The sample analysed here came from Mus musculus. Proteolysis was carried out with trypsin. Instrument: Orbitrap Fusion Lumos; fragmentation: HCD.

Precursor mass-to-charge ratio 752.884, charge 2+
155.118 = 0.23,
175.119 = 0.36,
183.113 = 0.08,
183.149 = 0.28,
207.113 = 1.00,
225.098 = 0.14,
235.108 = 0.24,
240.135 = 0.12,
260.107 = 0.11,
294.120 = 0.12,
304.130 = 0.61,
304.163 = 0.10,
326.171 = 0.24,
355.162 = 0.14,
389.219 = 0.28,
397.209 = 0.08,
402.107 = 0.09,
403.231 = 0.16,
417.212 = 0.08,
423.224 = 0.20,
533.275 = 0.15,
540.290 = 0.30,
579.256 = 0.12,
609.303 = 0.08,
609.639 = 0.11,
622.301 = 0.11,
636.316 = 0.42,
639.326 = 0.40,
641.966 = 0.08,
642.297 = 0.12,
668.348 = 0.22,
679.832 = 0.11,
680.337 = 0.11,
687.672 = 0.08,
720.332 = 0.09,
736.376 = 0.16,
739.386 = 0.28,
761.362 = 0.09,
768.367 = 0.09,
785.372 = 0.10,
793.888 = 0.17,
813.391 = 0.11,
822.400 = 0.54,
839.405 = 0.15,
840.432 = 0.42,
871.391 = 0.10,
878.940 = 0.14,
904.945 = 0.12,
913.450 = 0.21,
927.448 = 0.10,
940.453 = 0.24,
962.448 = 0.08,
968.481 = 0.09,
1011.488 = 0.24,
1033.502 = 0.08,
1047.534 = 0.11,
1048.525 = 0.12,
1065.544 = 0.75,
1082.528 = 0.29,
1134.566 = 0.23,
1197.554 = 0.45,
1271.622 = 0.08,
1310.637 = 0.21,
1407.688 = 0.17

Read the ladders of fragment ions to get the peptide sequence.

For precursor m/z 752.884 and charge 2+: neutral mass 1503.753 Da.

y series | from C-terminus | start H2O + H+ (19.018):
y1 175.119: +156.101 = R
y? 639.326: +464.207 = an unread stretch
y? 768.367: +129.041 = E
y? 839.405: +71.038 = A
y? 940.453: +101.048 = T
y? 1011.488: +71.035 = A
y? 1082.528: +71.040 = A
y? 1197.554: +115.026 = D
y? 1310.637: +113.083 = L/I
y? 1407.688: +97.051 = P
Whole peptide (MH+) minus the last y ion: 97.07 = P

The steps fix PPLDAATAE(464.207 Da)R, where a mass stands for residues that they leave open. L is written for L/I.

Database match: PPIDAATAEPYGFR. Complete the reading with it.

- PYGF: calculated 464.206, observed 464.207
Calculated mass 1503.736 Da; observed 1503.753 Da.

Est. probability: 90%
Annotation: [(175.12, "y1"), (326.17, "int(PID)"), (397.21, "int(PIDA)"), (423.22, "b4"), (622.30, "y5-NH3"), (639.33, "y5"), (768.37, "y6"), (839.41, "y7"), (940.45, "y8"), (1011.49, "y9"), (1082.53, "y10"), (1197.55, "y11"), (1310.64, "y12"), (1407.69, "y13")]